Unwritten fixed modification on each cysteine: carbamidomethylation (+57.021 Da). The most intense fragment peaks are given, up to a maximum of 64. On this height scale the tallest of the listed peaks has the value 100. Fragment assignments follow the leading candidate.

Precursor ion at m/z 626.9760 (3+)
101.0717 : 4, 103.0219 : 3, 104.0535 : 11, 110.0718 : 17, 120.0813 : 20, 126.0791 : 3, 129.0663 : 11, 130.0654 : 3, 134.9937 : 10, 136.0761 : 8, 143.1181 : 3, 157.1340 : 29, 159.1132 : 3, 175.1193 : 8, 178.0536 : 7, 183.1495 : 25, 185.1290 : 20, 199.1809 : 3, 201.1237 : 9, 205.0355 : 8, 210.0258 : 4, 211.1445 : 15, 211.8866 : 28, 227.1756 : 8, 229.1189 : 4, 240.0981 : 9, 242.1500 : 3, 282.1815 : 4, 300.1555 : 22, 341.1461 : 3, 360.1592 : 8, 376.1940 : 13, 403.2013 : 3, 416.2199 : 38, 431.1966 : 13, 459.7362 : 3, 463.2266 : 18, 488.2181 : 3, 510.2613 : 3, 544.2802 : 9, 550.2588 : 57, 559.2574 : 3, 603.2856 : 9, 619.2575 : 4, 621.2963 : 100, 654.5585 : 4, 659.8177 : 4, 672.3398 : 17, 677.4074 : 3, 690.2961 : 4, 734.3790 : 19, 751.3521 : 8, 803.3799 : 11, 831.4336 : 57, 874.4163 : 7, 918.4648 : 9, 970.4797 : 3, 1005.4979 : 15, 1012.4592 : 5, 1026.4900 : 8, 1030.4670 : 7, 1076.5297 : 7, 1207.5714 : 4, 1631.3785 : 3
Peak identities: 175.1193 y1+ +R, 376.1940 y3+ +SN, 463.2266 y4+ +S, 550.2588 y5+ +S, 621.2963 y6+ +A, 734.3790 y7+ +I, 831.4336 y8+ +P, 416.2199 y8++, 918.4648 y9+ +S, 459.7362 y9++, 1005.4979 y10+ +S, 1076.5297 y11+ +A, 1207.5714 y12+ +M, 185.1290 b2+ +AL, 300.1555 b3+ +D, 431.1966 b4+ +M, 544.2802 b5+ +L, 672.3398 b6+ +Q, 803.3799 b7+ +M, 874.4163 b8+ +A, 603.2856 y6-H2O+, 1030.4670 b10-H2O+, 157.1340 a2+, 403.2013 a4+, 183.1495 int(PI-CO), 201.1237 int(LD-CO), 211.1445 int(PI), 229.1189 int(LD), 242.1500 int(LQ), 282.1815 int(PIA), 360.1592 int(LDM), 488.2181 int(DMLQ), 101.0717 imm Q, 104.0535 imm M
Possible identities:
  ALDMLQMASSPIASSSNR (confidence 0.99)
Mods: none
Monoisotopic mass: 1877.8975 Da
Intensity explained: 74%
Protein: Protein FAM161B (FAM161B, Q96MY7)
Neutral mass: 1877.906 Da

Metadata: The biological material was derived from Homo sapiens. Sample details: strain: U2OS; material: cells; method: Q Exactive HF; fraction: F5. The digestion used trypsin. Fragmentation mode: HCD.